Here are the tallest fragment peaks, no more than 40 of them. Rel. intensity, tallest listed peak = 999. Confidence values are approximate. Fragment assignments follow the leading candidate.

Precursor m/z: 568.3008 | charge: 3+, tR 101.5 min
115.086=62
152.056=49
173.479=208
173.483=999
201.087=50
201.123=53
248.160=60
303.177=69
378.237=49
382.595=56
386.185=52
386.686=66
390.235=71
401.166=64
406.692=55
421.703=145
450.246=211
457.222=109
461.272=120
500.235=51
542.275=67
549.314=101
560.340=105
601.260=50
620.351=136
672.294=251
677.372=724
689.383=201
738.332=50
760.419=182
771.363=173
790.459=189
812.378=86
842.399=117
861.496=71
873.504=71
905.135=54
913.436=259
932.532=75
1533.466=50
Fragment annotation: 303.177 = y3 +GAR, 450.246 = y4 +F, 549.314 = y5 +V, 620.351 = y6 +A, 677.372 = y7 +G, 790.459 = y8 +L, 861.496 = y9 +A, 932.532 = y10 +A, 601.260 = b6, 672.294 = b7 +A, 771.363 = b8 +V, 386.185 = b8^2, 842.399 = b9 +A, 421.703 = b9^2, 913.436 = b10 +A, 457.222 = b10^2, 542.275 = b12^2 +LG, 201.087 = internal EA
Suggested sequence: NKGGDEAVAALGAVFGAR
P(correct): 0.99
Modified residues: none | Backbone bonds with an ion: 10 of 17 | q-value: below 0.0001
Another precursor seems to contribute: AAEEVATSALAEVAAATK, charge 3, m/z 568.30; its peaks: 248.160 = y2, 390.235 = y4, 401.166 = b4, 461.272 = y5, 500.235 = b5, 560.340 = y6, 689.383 = y7, 760.419 = y8, 873.504 = y9

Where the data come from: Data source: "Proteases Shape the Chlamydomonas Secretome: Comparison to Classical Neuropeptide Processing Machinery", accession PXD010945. The biological source of the sample is Chlamydomonas reinhardtii. Conditions of this sample: material: soluble secretome of mating gametes; extract: SDS-PAGE gel slice, tryptic digest. The proteins underwent trypsin digestion. Recorded with HCD fragmentation (instrument: Orbitrap Fusion).